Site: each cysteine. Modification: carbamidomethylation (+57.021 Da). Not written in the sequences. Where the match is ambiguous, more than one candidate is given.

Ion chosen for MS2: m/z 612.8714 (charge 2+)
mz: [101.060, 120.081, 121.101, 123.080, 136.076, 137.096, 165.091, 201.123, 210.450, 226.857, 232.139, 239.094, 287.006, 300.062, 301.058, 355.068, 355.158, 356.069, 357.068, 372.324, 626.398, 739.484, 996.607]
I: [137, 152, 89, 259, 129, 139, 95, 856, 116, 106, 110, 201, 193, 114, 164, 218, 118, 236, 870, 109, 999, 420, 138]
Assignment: DLSGLLPVVVGR, probability 90%
Chemical formula: C55H97N15O16
Calculated monoisotopic mass: 1223.7238 Da
Bond coverage: 4 of 11
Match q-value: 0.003
Species: Phaeodactylum tricornutum
Measured neutral mass: 1223.728 Da
Stretches of unproven order: D1-L2, S3-L5, P7-V10, G11-R12
Annotation: 201.123 [a2]; 232.139 [y2]; 355.158 [b4-H2O]; 626.398 [y6]; 739.484 [y7]; 996.607 [y10]

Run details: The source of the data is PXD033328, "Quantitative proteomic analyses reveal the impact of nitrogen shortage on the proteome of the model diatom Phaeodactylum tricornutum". Taxon: Phaeodactylum tricornutum. The study provides a reference proteome of the model diatom Phaeodactylum tricornutum under nitrogen shortage. Cells were grown for 7 days in triplicate flasks in nitrogen-rich (10N10P) or nitrate-free (00N10P) artificial seawater medium, and proteomes were compared by label-free quantitative proteomics. Conditions of this sample: strain: Pt1 CCMP2561; material: cells; time: 7 days. The digest was prepared with trypsin. Run on Q Exactive HF, fragmented with HCD.